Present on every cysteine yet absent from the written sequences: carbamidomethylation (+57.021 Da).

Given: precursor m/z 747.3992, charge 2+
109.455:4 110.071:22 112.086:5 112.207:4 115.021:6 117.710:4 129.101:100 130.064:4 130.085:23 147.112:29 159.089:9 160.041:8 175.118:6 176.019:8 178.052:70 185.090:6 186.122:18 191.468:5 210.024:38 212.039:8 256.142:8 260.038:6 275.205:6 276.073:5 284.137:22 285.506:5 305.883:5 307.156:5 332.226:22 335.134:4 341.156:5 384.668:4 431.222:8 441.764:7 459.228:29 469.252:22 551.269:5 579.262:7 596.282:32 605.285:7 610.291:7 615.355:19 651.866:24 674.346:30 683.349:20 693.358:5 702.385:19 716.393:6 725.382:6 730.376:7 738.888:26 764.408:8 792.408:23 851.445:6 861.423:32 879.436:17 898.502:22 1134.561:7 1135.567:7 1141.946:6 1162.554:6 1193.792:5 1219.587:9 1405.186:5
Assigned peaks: [(147.112, "y1"), (275.205, "y2"), (332.226, "y3"), (615.355, "y5"), (702.385, "y6"), (898.502, "y8"), (459.228, "b5"), (596.282, "b6"), (792.408, "b8"), (879.436, "b9"), (1162.554, "b11"), (1219.587, "b12"), (610.291, "b12++"), (674.346, "b13++"), (129.101, "y1-H2O"), (130.085, "y1-NH3"), (579.262, "b6-NH3"), (861.423, "b9-H2O"), (431.222, "b9-H2O++"), (764.408, "a8"), (851.445, "a9"), (738.888, "precursor-NH3++"), (185.090, "int(SP)"), (186.122, "int(GK)"), (256.142, "int(PW-CO)"), (284.137, "int(PW)"), (341.156, "int(PWG)"), (469.252, "int(PWGK)"), (110.071, "Imm-H"), (112.086, "Imm-R-NH3"), (159.089, "Imm-W")]
Top hit: TSGGRHPVSPWGKK 0.99
Modifications: none
Monoisotopic mass: 1492.7899 Da
Precursor error: -4.0 ppm
Matched intensity: 66%
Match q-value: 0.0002
From protein: Large ribosomal subunit protein uL2 (rplB, Q9L0D7)
Organism: Streptomyces coelicolor
Observed mass: 1492.784 Da

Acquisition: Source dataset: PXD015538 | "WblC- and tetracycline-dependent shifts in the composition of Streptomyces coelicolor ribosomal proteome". Organism(s): Streptomyces coelicolor A3(2). Conditions of this sample: strain: A3(2); material: 70S ribosome fraction; genotype: wild type; treatment: untreated. Digestion was done with trypsin. The instrument was Q Exactive, and the fragmentation method was HCD.